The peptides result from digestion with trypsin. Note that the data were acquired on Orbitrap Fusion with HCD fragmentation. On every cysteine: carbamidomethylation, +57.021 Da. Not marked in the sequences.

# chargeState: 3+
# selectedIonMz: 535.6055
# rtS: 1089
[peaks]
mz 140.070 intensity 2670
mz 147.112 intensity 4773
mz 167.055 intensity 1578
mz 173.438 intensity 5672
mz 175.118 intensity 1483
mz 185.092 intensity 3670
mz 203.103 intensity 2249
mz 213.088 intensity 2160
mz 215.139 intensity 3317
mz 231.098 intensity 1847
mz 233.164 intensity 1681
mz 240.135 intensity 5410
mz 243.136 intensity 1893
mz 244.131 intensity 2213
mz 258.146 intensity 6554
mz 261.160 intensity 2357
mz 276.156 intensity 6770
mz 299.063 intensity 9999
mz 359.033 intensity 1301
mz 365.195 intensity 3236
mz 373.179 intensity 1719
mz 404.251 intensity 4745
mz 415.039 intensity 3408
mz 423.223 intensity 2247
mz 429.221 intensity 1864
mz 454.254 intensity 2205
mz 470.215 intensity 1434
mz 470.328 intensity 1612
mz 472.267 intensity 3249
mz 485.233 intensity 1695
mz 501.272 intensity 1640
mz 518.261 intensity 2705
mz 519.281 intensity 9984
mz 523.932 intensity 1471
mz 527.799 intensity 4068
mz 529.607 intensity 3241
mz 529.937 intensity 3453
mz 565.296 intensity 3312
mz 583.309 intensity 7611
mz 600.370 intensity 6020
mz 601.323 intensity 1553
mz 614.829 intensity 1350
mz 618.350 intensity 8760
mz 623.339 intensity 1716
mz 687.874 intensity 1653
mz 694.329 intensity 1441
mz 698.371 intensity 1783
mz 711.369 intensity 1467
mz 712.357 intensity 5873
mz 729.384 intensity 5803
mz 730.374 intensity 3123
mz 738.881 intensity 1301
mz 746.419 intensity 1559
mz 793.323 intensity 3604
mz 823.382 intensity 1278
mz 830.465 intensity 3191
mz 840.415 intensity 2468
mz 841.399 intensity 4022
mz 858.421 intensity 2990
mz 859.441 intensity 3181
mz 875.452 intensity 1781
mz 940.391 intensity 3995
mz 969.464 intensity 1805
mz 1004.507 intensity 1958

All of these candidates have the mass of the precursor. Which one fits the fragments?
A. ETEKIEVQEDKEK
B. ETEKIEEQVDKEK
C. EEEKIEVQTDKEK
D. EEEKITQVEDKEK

B
Ion matches (b and y): 10 for A, 12 for B, 5 for C and 7 for D.

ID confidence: confident, 99%
Peaks accounted for:
y1 +K: 147.112
y2 +E: 276.156
y3 +K: 404.251
y4 +D: 519.281
y5 +V: 618.350
y6 +Q: 746.419
y7 +E: 875.452
y8 +E: 1004.507
y10++ +KI: 623.339
y11++ +E: 687.874
b2 +ET: 231.098
b5 +EKI: 601.323
b6 +E: 730.374
y2-H2O: 258.146
y4-H2O: 501.272
y6-NH3: 729.384
y6-NH3++: 365.195
y7-NH3: 858.421
y7-H2O++: 429.221
y10-NH3++: 614.829
b2-H2O: 213.088
b5-H2O: 583.309
b6-H2O: 712.357
b7-H2O: 841.399
b8-H2O: 969.464
b8-H2O++: 485.233
a2: 203.103
precursor-H2O+++: 529.607
precursor-NH3+++: 529.937
int. IE-CO: 215.139
int. IE: 243.136
int. DK: 244.131